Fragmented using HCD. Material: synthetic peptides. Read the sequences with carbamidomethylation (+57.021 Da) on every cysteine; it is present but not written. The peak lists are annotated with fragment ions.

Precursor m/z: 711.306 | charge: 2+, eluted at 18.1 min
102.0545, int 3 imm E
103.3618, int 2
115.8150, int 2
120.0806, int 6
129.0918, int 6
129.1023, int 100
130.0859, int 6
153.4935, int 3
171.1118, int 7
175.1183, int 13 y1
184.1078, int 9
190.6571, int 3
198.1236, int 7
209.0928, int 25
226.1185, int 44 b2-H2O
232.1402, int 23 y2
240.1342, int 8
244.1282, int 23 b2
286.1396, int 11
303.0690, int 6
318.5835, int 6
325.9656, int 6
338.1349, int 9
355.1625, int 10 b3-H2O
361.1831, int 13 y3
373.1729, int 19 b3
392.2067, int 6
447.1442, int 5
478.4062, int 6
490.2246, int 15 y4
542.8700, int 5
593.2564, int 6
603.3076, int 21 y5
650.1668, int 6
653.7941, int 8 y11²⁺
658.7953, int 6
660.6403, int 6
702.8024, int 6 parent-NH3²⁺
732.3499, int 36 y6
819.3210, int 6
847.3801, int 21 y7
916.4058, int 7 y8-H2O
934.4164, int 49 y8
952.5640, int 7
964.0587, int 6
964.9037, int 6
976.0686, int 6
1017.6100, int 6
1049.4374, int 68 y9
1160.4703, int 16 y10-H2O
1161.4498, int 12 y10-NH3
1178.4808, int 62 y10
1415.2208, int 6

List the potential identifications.
#1 DKEDSDELEEGR [99%]

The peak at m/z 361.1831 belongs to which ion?
The peak at m/z 361.1831 comes from y3, that is, the last 3 residues (EGR), charge 1+.

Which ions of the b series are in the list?
b2 and b3.

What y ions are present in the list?
y1, y2, y3, y4, y5, y6, y7, y8, y9, y10 and y11.